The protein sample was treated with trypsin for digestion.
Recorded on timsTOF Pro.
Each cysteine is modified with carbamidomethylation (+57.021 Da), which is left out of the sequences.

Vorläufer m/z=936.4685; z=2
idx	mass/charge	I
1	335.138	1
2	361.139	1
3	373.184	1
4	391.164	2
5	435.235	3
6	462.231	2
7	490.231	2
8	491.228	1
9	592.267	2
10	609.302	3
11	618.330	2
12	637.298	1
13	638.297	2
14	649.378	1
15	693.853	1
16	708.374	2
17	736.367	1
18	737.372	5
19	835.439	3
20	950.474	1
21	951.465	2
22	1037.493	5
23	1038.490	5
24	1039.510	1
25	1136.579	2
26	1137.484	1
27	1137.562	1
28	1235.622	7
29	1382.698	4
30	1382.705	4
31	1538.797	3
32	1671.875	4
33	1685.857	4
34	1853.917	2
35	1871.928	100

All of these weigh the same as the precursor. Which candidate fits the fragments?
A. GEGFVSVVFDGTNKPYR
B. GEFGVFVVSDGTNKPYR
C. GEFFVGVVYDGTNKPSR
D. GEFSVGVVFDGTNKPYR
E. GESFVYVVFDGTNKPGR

B fits best. Counting the matched b and y ions gives 8 for A, 14 for B, 9 for C, 6 for D and 1 for E.

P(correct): 0.99
Identified fragments: y3 at 435.235, y8 at 950.474, y10 at 1136.579, y11 at 1235.622, y11²⁺ at 618.330, y12 at 1382.705, y14 at 1538.797, y15 at 1685.857, b4 at 391.164, b5 at 490.231, b6 at 637.298, b7 at 736.367, b8 at 835.439, b10 at 1037.493, a5 at 462.231, a6 at 609.302, a7 at 708.374, precursor at 1871.928, int(SDGT) at 361.139, b10 iso1 at 1038.490